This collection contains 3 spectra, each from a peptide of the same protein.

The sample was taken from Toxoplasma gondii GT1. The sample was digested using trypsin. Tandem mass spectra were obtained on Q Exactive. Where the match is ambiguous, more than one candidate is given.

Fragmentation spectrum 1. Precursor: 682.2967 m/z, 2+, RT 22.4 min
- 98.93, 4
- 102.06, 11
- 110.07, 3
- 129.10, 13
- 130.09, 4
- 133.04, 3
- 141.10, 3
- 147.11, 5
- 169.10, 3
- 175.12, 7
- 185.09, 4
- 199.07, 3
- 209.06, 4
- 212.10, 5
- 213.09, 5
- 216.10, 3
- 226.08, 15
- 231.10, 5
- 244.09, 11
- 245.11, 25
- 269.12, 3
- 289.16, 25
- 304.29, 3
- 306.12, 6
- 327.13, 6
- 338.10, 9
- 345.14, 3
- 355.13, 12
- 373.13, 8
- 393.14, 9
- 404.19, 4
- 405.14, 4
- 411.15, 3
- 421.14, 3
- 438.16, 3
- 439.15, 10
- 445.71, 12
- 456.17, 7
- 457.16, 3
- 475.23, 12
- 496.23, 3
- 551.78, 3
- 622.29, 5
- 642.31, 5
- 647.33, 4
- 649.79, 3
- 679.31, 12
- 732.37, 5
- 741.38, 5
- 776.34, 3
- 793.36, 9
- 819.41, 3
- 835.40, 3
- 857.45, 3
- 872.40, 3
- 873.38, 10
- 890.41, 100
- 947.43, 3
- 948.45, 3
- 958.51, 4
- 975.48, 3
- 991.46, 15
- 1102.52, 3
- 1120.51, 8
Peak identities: 175.12 is y1 | 289.16 is y2 | 404.19 is y3 | 475.23 is y4 | 622.29 is y5 | 679.31 is y6 | 793.36 is y7 | 890.41 is y8 | 445.71 is y8(2+) | 991.46 is y9 | 496.23 is y9(2+) | 1120.51 is y10 | 244.09 is b2 | 373.13 is b3 | 776.34 is y7-NH3 | 872.40 is y8-H2O | 873.38 is y8-NH3 | 226.08 is b2-H2O | 355.13 is b3-H2O | 456.17 is b4-H2O | 457.16 is b4-NH3 | 102.06 is a1 | 216.10 is a2 | 345.14 is a3 | 212.10 is int(PN) | 213.09 is int(ET-H2O) | 231.10 is int(ET) | 269.12 is int(PNG)
First choice: ENETPNGFADNR (prob. 99%)

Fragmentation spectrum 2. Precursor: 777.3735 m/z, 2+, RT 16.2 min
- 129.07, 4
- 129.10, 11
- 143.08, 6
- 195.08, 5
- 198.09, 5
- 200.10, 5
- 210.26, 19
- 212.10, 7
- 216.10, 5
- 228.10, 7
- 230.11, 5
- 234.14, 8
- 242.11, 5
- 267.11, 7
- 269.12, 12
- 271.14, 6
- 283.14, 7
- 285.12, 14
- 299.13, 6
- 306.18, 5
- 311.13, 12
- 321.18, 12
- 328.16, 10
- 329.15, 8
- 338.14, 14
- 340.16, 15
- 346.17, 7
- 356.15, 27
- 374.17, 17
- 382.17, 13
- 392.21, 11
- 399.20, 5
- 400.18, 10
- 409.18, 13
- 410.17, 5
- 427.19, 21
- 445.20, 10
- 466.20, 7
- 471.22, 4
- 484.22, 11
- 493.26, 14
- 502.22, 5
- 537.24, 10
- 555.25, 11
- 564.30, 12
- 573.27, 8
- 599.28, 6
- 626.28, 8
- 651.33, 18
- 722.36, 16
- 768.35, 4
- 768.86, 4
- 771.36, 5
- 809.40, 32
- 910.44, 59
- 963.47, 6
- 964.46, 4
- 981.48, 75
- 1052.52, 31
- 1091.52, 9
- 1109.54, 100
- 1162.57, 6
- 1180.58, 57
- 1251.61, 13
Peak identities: 234.14 is y2 | 321.18 is y3 | 392.21 is y4 | 493.26 is y5 | 564.30 is y6 | 651.33 is y7 | 722.36 is y8 | 809.40 is y9 | 910.44 is y10 | 981.48 is y11 | 1052.52 is y12 | 1109.54 is y13 | 1180.58 is y14 | 1251.61 is y15 | 129.07 is b2 | 216.10 is b3 | 374.17 is b5 | 445.20 is b6 | 502.22 is b7 | 573.27 is b8 | 129.10 is y1-H2O | 963.47 is y11-H2O | 964.46 is y11-NH3 | 1091.52 is y13-H2O | 1162.57 is y14-H2O | 198.09 is b3-H2O | 285.12 is b4-H2O | 356.15 is b5-H2O | 427.19 is b6-H2O | 484.22 is b7-H2O | 555.25 is b8-H2O | 626.28 is b9-H2O | 346.17 is a5 | 768.86 is precursor-NH3(2+) | 143.08 is int(AA) | 200.10 is int(AAG) | 212.10 is int(SAA-H2O) | 230.11 is int(SAA) | 271.14 is int(AAGA)
First choice: AGSSAAGAATSASATASSK (prob. 99%)

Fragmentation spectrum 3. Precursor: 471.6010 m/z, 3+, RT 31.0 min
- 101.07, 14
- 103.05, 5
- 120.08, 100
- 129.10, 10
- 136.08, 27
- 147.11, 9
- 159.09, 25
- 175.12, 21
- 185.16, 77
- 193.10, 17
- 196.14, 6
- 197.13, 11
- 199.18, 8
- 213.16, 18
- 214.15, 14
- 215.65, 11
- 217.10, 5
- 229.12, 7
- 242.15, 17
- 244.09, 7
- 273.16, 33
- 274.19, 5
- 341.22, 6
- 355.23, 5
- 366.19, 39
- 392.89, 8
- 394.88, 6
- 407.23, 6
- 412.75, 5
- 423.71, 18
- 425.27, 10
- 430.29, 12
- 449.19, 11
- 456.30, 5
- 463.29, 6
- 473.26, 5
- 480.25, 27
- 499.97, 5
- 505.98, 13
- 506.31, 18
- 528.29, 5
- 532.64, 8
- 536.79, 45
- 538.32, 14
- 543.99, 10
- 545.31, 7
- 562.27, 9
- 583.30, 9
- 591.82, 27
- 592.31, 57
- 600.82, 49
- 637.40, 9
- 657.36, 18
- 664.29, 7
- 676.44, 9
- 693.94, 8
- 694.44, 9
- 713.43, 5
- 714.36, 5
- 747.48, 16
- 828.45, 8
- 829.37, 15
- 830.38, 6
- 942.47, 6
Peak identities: 175.12 is y1 | 274.19 is y2 | 430.29 is y3 | 215.65 is y3(2+) | 545.31 is y4 | 273.16 is y4(2+) | 366.19 is y6(2+) | 423.71 is y7(2+) | 480.25 is y8(2+) | 536.79 is y9(2+) | 600.82 is y10(2+) | 657.36 is y11(2+) | 213.16 is b2 | 341.22 is b3 | 528.29 is y4-NH3 | 714.36 is y6-NH3 | 942.47 is y8-NH3 | 591.82 is y10-H2O(2+) | 592.31 is y10-NH3(2+) | 185.16 is a2 | 214.15 is int(IQ-CO) | 229.12 is int(ID) | 242.15 is int(IQ) | 355.23 is int(IQL) | 101.07 is Q immonium
First choice: VIQLIDADDRVR (prob. 99%)

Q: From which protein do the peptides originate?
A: Clathrin light chain (TGGT1_213030, S7UPA7).

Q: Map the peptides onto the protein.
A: ENETPNGFADNR (252-263), VIQLIDADDRVR (270-281), AGSSAAGAATSASATASSK (284-302).

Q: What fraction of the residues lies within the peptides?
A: Coverage by residue: 43 of 324 (13%).